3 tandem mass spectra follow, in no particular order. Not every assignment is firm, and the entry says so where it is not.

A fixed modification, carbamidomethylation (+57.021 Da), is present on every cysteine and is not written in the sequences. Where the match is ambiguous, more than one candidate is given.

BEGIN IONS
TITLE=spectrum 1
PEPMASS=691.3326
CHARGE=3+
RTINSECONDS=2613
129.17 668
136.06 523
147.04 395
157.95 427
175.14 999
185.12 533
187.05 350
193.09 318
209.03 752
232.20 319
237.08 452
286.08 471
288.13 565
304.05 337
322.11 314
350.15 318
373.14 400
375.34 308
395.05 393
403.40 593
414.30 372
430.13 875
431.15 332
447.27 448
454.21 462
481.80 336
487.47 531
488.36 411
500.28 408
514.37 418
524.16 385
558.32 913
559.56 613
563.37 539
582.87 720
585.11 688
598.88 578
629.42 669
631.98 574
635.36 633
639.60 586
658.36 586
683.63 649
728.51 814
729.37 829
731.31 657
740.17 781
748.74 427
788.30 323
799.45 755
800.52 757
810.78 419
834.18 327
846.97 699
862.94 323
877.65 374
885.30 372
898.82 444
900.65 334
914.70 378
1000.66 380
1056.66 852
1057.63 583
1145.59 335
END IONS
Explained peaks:
175.14 y1 +R
558.32 y5
728.51 y7 +AV
799.45 y8 +A
500.28 y10²⁺ +TV
1056.66 y11 +G
740.17 y15²⁺
447.27 b4
1057.63 y11 M+1
Leading candidate: QNM[Oxidation]GM[Oxidation]PGMHGTVAAVAALQR
Estimated probability: 0.80
Alternatives: QNM[Oxidation]GMPGM[Oxidation]HGTVAAVAALQR 0.10

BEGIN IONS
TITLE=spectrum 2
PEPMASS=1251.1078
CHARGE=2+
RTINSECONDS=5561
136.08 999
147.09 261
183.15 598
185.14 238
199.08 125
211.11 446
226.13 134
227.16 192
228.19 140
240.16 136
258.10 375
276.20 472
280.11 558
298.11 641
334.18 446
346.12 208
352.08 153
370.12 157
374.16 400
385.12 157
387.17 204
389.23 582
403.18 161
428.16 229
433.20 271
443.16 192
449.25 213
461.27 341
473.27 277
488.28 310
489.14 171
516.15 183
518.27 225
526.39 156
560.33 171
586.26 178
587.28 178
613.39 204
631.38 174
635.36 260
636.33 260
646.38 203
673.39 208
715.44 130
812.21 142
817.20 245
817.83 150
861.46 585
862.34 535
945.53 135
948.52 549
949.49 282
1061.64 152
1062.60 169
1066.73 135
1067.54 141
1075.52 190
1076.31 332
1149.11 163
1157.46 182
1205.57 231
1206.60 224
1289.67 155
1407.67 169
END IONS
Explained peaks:
147.09 y1 +K
276.20 y2 +E
389.23 y3 +I
488.28 y4 +V
635.36 y5 +F
861.46 y7 +PE
948.52 y8 +S
1061.64 y9 +L
1205.57 y11 +GS
1407.67 y13 +SD
817.20 y15²⁺ +PQ
1075.52 y20²⁺
352.08 b3 +STY
449.25 b4 +P
258.10 y2-H2O
334.18 b3-H2O
631.38 b6-H2O
136.08 Y immonium
949.49 y8 M+1
Leading candidate: STYPLSYGPQSDGSLSPEFVIEK
Estimated probability: 0.99

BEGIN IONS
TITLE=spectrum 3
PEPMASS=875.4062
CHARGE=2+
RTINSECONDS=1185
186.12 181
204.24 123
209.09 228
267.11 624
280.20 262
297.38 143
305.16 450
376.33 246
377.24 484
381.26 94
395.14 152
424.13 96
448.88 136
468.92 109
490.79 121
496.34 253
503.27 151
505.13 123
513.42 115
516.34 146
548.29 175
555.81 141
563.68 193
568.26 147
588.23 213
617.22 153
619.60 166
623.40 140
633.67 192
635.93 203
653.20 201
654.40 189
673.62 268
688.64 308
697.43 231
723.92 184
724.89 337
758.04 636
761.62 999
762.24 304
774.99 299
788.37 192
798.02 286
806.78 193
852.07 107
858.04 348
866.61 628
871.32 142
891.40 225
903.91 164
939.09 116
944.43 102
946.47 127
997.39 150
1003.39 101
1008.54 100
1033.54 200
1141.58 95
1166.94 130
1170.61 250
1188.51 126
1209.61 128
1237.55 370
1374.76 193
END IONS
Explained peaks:
204.24 y2 +GK
305.16 y3 +T
376.33 y4 +A
513.42 y5 +H
891.40 y9
1033.54 y11 +AA
1170.61 y12 +H
267.11 b2 +HE
395.14 b3 +Q
788.37 b8
946.47 b10 +AS
1003.39 b11 +G
1237.55 b13 +YA
186.12 y2-H2O
944.43 y10-H2O
1209.61 y13-H2O
377.24 b3-H2O
424.13 a4
866.61 parent-H2O²⁺
Leading candidate: HEQGAGHAASGYAHATGK
Estimated probability: 0.99

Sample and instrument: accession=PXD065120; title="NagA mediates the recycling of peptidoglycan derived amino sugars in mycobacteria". The sample under study is from Mycolicibacterium smegmatis. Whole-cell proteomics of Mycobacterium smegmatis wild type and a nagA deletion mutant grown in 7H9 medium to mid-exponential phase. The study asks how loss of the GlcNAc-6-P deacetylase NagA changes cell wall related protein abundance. Enzymatic digestion was performed using trypsin. Instrument: Orbitrap Fusion. MS2 resolution: low (0.5 m/z tolerance).